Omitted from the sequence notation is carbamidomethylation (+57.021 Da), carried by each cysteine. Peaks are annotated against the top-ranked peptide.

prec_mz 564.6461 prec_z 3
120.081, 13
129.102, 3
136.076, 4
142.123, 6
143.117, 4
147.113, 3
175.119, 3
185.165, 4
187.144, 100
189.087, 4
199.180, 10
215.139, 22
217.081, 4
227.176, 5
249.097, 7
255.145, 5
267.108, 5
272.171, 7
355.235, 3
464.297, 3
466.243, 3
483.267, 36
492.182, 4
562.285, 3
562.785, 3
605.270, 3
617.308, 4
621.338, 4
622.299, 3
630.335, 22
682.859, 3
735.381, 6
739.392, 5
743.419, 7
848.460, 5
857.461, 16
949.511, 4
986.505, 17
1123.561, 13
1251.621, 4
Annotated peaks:
120.081  imm F
175.119  y1
187.144  a2
199.180  int. II-CO
215.139  b2
227.176  int. II
249.097  int. HE-H2O
255.145  y2-NH3
267.108  int. HE
272.171  y2
355.235  int. IIQ
466.243  y4-NH3
483.267  y4
562.285  y9(2+)
562.785  y9(2+) isotope
617.308  y10-H2O(2+)
630.335  y5
682.859  y11(2+)
739.392  y12(2+)
743.419  y6
857.461  y7
949.511  b8
986.505  y8
1123.561  y9
1251.621  y10
Putative peptide: TIIIQHENIFPNPR
Confidence: 0.99
Monoisotopic mass: 1690.9155 Da
Mass error: +0.6 ppm
Intensity explained: 85%
Bond coverage: 11 of 13
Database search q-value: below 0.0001
Protein's organism: Mus musculus

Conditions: Sampled organism(s): Mus musculus. Sample details: material: whole brain lysate immunoprecipitate; treatment: anti-Gαo IP, GDP; dose: 100 µM nucleotide; extract: gel plug in-gel tryptic digest. For digestion, trypsin was used. Instrument: Q Exactive Plus, HCD.